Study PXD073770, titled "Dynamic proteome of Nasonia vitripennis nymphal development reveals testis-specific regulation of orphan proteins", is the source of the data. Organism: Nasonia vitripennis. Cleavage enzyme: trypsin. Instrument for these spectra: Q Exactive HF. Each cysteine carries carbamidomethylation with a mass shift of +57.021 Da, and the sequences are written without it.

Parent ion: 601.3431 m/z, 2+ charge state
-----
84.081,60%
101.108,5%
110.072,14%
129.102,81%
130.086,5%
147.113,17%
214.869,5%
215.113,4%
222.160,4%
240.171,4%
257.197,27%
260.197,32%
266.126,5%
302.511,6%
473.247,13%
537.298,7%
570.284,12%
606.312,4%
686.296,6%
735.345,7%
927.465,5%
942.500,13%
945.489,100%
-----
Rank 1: KKPLEGSSDLK (0.99)
PTMs: none
Chemical formula: C52H92N14O18
Explained intensity: 86%
Cleavages seen: 6 of 10
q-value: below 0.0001
Source protein: Apolipophorins (100120378, A0A7M7G5E8)
Protein's organism: Nasonia vitripennis
Observed mass: 1200.672 Da
Stretches of unproven order: P3-L4, G6-D9
Fragment annotation:
- y9, 945.489
- y1-H2O, 129.102
- K-NH3 immonium, 84.081
- y2, 260.197
- b2, 257.197
- y1, 147.113
- y9 2+, 473.247
- b9, 942.500
- y7, 735.345
- y10 2+, 537.298
- a1, 101.108
- y1-NH3, 130.086
- b2-NH3, 240.171
- y6, 606.312